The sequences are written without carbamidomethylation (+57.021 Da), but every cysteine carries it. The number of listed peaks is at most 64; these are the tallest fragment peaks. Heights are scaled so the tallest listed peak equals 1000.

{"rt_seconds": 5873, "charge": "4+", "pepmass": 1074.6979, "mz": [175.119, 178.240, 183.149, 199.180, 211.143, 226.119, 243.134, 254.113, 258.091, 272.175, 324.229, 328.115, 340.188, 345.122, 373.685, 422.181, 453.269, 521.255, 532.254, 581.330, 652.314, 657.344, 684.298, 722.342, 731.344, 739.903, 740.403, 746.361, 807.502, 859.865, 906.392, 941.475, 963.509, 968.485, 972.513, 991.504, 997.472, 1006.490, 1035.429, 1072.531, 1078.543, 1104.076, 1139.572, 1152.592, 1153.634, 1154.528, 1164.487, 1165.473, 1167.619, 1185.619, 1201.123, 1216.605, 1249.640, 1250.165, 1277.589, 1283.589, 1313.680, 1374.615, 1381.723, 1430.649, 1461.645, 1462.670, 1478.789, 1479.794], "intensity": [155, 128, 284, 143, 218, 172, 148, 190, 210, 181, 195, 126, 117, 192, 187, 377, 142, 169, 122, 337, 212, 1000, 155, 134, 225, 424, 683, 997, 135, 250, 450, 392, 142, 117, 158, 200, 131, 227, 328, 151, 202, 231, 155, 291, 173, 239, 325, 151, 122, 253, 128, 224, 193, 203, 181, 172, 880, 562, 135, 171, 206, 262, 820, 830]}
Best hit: LIPLLEQPVT[+79.9663]EDDS[+79.9663]EEEFFDAPCSPLEECPQVSCR (80%)
Labelled peaks: 746.361 (y6) | 1313.680 (b11) | 1374.615 (y11) | 906.392 (y7) | 422.181 (y3) | 581.330 (int. PLLEQ) | 1035.429 (y8) | 1164.487 (y9) | 859.865 (y14 2+) | 1461.645 (y12) | 324.229 (b3) | 345.122 (int. PCS) | 373.685 (y6 2+) | 521.255 (y4) | 684.298 (int. PCSPLE) | 175.119 (y1) | 199.180 (a2) | 453.269 (int. PLLE) | 807.502 (b7) | 1167.619 (b10-NH3) | 340.188 (int. PLE)

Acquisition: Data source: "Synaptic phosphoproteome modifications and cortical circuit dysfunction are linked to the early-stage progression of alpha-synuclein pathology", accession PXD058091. Origin (species): Mus musculus. Conditions of this sample: strain: C57; material: sensorimotor cortex homogenate; treatment: alpha-synuclein preformed fibrils; time: 3 months post-injection; extract: phosphopeptide enrichment (PolyMAC). The sample was digested using trypsin. Acquisition details: instrument Orbitrap Fusion Lumos, fragmentation HCD.